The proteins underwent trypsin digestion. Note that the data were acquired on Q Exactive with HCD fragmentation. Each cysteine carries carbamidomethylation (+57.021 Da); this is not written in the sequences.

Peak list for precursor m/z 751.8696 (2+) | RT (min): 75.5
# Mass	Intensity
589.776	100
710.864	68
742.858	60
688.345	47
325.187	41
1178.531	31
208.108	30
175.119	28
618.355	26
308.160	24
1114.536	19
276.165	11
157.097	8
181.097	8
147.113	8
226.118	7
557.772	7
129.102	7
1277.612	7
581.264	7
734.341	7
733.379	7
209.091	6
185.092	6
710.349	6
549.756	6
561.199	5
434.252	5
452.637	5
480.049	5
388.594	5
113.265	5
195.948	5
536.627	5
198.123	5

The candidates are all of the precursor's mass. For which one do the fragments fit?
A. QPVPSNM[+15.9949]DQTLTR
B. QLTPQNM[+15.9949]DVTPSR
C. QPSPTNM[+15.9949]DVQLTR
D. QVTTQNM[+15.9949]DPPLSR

Best fit: A
Per candidate, the matched b and y ions number 8 for A, 1 for B, 4 for C and 1 for D.

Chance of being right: 0.99
Peaks accounted for:
y10++ 589.776
precursor-H2O++ 742.858
b3+ 325.187
b2-H2O+ 208.108
y1+ 175.119
y5+ 618.355
b3-NH3+ 308.160
y2+ 276.165
internal PS-CO 157.097
b2+ 226.118
y10-CH4SO++ 557.772
y11+ 1277.612
y10-NH3++ 581.264
y6+ 733.379
b2-NH3+ 209.091
internal PS 185.092
internal PSNM[+15.9949]D 561.199
a2+ 198.123